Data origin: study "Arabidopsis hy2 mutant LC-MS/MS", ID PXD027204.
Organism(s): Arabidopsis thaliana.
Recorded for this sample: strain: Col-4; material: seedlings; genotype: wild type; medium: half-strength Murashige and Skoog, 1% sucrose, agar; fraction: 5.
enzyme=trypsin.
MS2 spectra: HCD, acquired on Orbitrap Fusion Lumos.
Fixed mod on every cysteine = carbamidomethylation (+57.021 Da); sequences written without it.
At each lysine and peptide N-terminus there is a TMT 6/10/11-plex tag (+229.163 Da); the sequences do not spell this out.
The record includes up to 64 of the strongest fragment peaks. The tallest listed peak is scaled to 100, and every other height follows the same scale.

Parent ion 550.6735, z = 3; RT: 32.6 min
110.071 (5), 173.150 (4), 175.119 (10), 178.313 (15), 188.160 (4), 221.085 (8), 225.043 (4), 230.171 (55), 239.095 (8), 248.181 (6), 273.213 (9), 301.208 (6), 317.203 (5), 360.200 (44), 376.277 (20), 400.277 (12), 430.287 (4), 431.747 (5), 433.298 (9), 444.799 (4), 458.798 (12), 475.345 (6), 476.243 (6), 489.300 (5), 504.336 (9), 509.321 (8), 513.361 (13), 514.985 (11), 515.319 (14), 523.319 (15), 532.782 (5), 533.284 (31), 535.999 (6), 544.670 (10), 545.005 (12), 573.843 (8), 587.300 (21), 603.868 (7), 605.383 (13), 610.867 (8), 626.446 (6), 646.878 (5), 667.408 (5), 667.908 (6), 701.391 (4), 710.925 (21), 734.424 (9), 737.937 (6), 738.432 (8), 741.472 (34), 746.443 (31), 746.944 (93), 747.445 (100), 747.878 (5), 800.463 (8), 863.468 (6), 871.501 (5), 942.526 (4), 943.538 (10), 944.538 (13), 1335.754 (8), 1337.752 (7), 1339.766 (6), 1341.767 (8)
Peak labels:
376.277 → y1 +K
433.298 → y2 +G
504.336 → y3 +A
605.383 → y4 +T
734.424 → y5 +E
863.468 → y6 +E
610.867 → y7(2+) +K
667.408 → y8(2+) +I
317.203 → b1 +S
430.287 → b2 +I
458.798 → b4(2+) +KE
523.319 → b5(2+) +E
573.843 → b6(2+) +T
544.670 → p-18(3+)
230.171 → tag ion
545.005 → p-18(3+) M+1
667.908 → y8(2+) M+1
First choice: SIKEETAGK
Match confidence: firm, 99%
Chemical formula: C64[13C]12H131N14[15N]3O22 | Monoisotopic mass: 1648.9968 Da | Share of listed intensity explained: 24% | Cleavages seen: 8 of 8 | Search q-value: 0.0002 | Measured neutral mass: 1648.999 Da | Residues the ladder does not order: none